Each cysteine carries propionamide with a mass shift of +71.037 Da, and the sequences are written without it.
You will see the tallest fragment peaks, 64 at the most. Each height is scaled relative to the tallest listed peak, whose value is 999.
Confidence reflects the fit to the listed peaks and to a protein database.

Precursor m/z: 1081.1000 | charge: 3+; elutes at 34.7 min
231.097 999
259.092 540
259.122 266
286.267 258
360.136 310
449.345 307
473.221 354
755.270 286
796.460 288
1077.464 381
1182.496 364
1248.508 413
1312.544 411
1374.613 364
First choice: TEEEEQDQEEEEM(+15.99)TNTPVHSQHDPEDL
Probability correct: 90%
Other possibilities: none
Chemical formula: C129H193N35O61S | Monoisotopic mass: 3240.2797 Da
Peak assignments:
231.10	b2
259.09	internal EE
360.14	b3
473.22	y4
1077.46	y9
1182.50	y20-NH3^2
1248.51	y21^2
1312.54	y22^2
1374.61	y12

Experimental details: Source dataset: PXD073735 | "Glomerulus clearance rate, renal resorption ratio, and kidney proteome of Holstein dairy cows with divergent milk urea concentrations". Taxon: Bos taurus. Sample details: strain: German Holstein; material: kidney cortex and medulla; medium: total mixed ration, 15% crude protein. Proteins were cut into peptides with trypsin. Data were collected on Q Exactive HF.